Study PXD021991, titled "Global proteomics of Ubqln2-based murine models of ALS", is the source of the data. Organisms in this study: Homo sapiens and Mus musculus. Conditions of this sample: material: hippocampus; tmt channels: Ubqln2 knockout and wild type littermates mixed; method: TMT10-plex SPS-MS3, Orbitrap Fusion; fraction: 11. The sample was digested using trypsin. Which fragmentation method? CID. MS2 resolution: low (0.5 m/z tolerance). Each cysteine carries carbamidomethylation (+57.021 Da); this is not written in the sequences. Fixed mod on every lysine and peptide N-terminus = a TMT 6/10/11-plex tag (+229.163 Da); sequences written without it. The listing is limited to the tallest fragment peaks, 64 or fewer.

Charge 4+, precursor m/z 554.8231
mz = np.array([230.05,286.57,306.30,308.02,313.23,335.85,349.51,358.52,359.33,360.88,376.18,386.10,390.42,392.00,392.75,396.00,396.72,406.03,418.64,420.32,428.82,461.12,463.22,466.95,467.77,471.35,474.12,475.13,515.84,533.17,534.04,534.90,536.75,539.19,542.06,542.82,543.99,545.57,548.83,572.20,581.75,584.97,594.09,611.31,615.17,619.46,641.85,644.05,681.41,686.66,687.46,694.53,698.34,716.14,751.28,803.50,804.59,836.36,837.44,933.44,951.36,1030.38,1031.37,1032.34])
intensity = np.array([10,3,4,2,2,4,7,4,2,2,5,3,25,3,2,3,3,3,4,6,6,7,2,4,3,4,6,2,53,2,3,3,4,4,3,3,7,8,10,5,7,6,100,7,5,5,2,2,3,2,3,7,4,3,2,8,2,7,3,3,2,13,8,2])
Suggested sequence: EGQATLKPPPQHLWR 0.99
Elemental formula: C96[13C]8H164N26[15N]2O25; Cleavages seen: 6 of 14; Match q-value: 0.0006; Order not shown by the fragments: E1-A4, T5-K7, P10-Q11, L13-R15
Assigned peaks: 474.12 is y3 | 836.36 is y6 | 933.44 is y7 | 1030.38 is y8 | 515.84 is y8^2+ | 615.17 is b4 | 594.09 is b7^2+ | 803.50 is b11^2+ | 475.13 is y3 isotope | 837.44 is y6 isotope | 1031.37 is y8 isotope